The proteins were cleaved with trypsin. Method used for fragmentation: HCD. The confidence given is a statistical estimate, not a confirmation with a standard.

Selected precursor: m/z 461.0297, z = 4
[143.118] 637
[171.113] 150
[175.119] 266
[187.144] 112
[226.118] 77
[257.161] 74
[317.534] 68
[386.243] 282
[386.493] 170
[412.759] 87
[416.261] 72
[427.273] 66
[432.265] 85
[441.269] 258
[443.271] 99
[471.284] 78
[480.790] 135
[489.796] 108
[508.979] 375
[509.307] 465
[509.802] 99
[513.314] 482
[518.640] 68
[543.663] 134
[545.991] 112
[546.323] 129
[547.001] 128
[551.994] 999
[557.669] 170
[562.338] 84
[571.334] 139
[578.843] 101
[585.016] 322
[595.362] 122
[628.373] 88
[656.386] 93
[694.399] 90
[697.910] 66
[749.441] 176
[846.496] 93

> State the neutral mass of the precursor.
A neutral mass of 1840.090 Da follows from (m/z − 1.00728) × 4.

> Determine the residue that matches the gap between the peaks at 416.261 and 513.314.
A gap of 97.053 fits proline (P), residue mass 97.053.

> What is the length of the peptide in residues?
It has 16 residues.

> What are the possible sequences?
{"AVELRVRGPPPRPQLR": "99%"}

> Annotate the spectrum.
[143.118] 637 [a2]
[171.113] 150 [b2]
[175.119] 266 [y1]
[187.144] 112 [unassigned]
[226.118] 77 [internal PQ]
[257.161] 74 [y4++]
[317.534] 68 [unassigned]
[386.243] 282 [y13++++]
[386.493] 170 [y13++++ 13C]
[412.759] 87 [b7++]
[416.261] 72 [y3]
[427.273] 66 [unassigned]
[432.265] 85 [y7++]
[441.269] 258 [b8++]
[443.271] 99 [y15++++]
[471.284] 78 [unassigned]
[480.790] 135 [y8++]
[489.796] 108 [b9++]
[508.979] 375 [unassigned]
[509.307] 465 [unassigned]
[509.802] 99 [unassigned]
[513.314] 482 [y4]
[518.640] 68 [b14+++]
[543.663] 134 [unassigned]
[545.991] 112 [unassigned]
[546.323] 129 [unassigned]
[547.001] 128 [unassigned]
[551.994] 999 [unassigned]
[557.669] 170 [y14+++]
[562.338] 84 [unassigned]
[571.334] 139 [unassigned]
[578.843] 101 [y10-NH3++]
[585.016] 322 [unassigned]
[595.362] 122 [unassigned]
[628.373] 88 [y11-NH3++]
[656.386] 93 [b12-NH3++]
[694.399] 90 [unassigned]
[697.910] 66 [unassigned]
[749.441] 176 [y6-NH3]
[846.496] 93 [y7-NH3]